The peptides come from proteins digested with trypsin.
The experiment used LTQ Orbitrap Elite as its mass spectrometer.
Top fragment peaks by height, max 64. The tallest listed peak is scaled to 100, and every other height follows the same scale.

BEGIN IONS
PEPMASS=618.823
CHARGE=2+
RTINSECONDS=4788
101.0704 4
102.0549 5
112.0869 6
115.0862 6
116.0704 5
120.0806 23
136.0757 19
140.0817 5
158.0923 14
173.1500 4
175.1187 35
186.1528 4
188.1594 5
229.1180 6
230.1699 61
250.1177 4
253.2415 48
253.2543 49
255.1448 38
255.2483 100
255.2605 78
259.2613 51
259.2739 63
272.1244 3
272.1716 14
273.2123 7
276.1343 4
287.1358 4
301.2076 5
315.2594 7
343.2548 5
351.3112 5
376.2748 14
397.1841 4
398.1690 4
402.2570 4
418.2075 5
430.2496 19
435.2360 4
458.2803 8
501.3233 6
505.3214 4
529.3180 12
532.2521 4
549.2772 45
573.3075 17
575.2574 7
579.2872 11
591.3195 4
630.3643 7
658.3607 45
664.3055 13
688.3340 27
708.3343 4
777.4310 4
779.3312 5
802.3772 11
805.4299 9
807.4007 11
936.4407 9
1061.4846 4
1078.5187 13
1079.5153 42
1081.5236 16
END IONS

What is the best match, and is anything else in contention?
[TMT6plex]-AEVEFQER (confidence 99%)

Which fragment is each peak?
101.0704 Q immonium | 102.0549 E immonium | 112.0869 R-17 immonium | 120.0806 F immonium | 158.0923 y1-17 | 175.1187 y1 | 230.1699 intact tag | 273.2123 a1 | 287.1358 y2-17 | 301.2076 b1 | 402.2570 a2 | 430.2496 b2 | 501.3233 a3 | 529.3180 b3 | 579.2872 y4 | 630.3643 a4 | 658.3607 b4 | 708.3343 y5 | 777.4310 a5 | 805.4299 b5 | 807.4007 y6 | 936.4407 y7

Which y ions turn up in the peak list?
y1, y4, y5, y6 and y7.

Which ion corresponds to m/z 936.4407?
At m/z 936.4407: y7, corresponding to the last 7 residues (EVEFQER), charge 1+.